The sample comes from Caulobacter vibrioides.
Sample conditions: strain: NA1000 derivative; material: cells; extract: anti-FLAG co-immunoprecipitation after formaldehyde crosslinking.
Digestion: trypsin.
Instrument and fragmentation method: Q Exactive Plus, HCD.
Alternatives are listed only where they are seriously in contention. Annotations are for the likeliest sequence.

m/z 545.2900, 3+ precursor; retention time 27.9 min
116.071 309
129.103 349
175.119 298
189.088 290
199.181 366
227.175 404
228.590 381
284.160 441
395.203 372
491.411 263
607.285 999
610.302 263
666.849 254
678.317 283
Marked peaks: 175.119: y1; 395.203: y3; 607.285: y5; 678.317: y6; 610.302: y11++; 666.849: y12++; 189.088: b2; 284.160: b3-H2O; 199.181: internal LI-CO; 227.175: internal LI
Possible identities:
#1 STLILANDKAPN(+0.98)GYR [98%]
Precursor error: +0.6 ppm
Share of listed intensity explained: 75%
Bonds covered: 7 of 14
From protein: Exported protein (CCNA_01521, A0A0H3C6U0)
Neutral mass: 1632.848 Da
Stretches of unproven order: S1-T2, L5-K9, P11-N12, G13-Y14